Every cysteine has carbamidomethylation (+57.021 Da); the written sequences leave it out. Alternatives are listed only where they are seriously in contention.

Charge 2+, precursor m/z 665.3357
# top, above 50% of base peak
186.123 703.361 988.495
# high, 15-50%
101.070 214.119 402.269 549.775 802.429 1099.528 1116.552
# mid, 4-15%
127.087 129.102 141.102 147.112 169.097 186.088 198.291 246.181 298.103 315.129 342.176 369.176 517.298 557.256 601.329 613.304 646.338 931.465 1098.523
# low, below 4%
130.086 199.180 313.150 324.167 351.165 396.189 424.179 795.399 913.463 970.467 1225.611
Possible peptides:
  NVQGEVGEDGVVK, almost certain, 99%
Theoretical neutral mass: 1328.6572 Da
Precursor mass error: -0.3 ppm
Intensity explained: 84%
Bonds covered: 10 of 12
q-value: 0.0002
Protein: Tryptophan--tRNA ligase, cytoplasmic (SMACR_06611, A0A8S8ZID7)
Peptide ends: one end was not made by the enzyme
Residues the ladder does not order: N1-V2, G10-V11
Fragment ions: 147.11 [y1], 246.18 [y2], 402.27 [y4], 517.30 [y5], 646.34 [y6], 703.36 [y7], 802.43 [y8], 931.47 [y9], 988.50 [y10], 1116.55 [y11], 214.12 [b2], 342.18 [b3], 129.10 [y1-H2O], 130.09 [y1-NH3], 913.46 [y9-H2O], 1099.53 [y11-NH3], 549.78 [y11-H2O(2+)], 324.17 [b3-H2O], 186.12 [a2], 186.09 [int QG], 315.13 [int QGE], 101.07 [imm Q]

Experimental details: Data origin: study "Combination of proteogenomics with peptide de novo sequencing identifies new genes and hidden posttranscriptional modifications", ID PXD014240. The sample derives from Sordaria macrospora. The sample: strain: R19027 (wild type); genotype: wild type; genome: PRJNA391581; material: mycelium; time: 7 days; medium: BMM liquid medium; method: trypsin digestion, pH 8. Cleavage enzyme: trypsin.